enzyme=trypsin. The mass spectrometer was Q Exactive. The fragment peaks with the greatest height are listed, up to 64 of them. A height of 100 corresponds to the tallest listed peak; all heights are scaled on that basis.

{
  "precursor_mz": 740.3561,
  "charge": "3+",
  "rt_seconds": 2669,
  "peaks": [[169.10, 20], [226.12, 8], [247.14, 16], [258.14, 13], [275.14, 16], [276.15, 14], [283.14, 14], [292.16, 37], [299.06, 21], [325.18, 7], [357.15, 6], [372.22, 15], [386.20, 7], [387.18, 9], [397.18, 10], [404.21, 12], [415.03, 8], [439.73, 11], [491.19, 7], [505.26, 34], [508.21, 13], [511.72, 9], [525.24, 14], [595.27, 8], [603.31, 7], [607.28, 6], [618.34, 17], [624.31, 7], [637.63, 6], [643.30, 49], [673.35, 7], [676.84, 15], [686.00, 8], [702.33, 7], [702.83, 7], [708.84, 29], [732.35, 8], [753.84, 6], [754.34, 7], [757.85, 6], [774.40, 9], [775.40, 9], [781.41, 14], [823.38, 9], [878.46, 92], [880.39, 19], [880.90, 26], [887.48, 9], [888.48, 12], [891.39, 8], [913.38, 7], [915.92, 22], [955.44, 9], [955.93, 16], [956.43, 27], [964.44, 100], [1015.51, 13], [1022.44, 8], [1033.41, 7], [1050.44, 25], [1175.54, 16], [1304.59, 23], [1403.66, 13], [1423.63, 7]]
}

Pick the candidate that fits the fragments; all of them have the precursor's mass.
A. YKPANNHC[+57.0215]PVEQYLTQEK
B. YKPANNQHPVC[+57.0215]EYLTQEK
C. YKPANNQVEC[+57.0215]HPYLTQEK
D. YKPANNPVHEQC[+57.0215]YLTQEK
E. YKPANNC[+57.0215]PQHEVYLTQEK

Choice C (YKPANNQVEC[+57.0215]HPYLTQEK). Matches among the b and y ions: 10 for A, 12 for B, 16 for C, 10 for D and 10 for E.

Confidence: high
Matched peaks: int PA (169.10) | y2-H2O (258.14) | b2-NH3 (275.14) | y2 (276.15) | int PAN (283.14) | b2 (292.16) | int NNQ (357.15) | y3-H2O (386.20) | y3-NH3 (387.18) | int PANN (397.18) | y3 (404.21) | y7(2+) (439.73) | y4 (505.26) | int PANNQ (525.24) | int PYLTQ (603.31) | y5 (618.34) | int PANNQV (624.31) | y16(3+) (643.30) | y17(3+) (686.00) | y11(2+) (702.33) | y11(2+) M+1 (702.83) | int PYLTQE (732.35) | y12-NH3(2+) (757.85) | y6 (781.41) | y13(2+) (823.38) | y7 (878.46) | y15(2+) (915.92) | y16-H2O(2+) (955.44) | y16-NH3(2+) (955.93) | y16-NH3(2+) M+1 (956.43) | y16(2+) (964.44) | y8 (1015.51) | y9 (1175.54) | y10 (1304.59) | y11 (1403.66)